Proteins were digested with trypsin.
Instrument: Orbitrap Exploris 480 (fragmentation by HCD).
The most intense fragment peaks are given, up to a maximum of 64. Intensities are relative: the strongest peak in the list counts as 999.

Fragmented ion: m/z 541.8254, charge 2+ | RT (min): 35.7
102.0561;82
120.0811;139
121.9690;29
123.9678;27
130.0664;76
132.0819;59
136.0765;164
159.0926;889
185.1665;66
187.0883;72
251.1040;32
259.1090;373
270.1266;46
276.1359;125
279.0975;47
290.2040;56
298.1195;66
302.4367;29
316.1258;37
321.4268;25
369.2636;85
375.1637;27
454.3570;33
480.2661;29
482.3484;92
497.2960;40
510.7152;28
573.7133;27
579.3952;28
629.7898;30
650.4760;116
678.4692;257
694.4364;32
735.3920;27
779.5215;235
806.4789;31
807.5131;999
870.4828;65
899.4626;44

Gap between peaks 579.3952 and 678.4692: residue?
For a gap of 99.0740, the match is valine (V), with residue mass 99.0684.

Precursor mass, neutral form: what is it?
(m/z − 1.00728) × 2 = 1081.636 Da.

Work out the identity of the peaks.
276.1359 is y2+ +WA, 870.4828 is y7+, 369.2636 is b3+ +IVR, 482.3484 is b4+ +L, 579.3952 is b5+ +P, 290.2040 is b5++, 678.4692 is b6+ +V, 807.5131 is b7+ +E, 497.2960 is b8++ +W, 185.1665 is a2+, 650.4760 is a6+, 779.5215 is a7+, 102.0561 is immonium E, 159.0926 is immonium W

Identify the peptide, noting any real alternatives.
IVRLPVEWA - 99%

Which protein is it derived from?
DEAD/DEAH box helicase (C3Y92_19795, A0A4P6I5J6, Solidesulfovibrio carbinolicus), residues 979 to 987.

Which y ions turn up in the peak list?
y2 and y7.

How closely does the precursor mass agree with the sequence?
Error in ppm: +7.2 (calculated m/z 541.8215).

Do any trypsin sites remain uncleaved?
1 in total, after R3.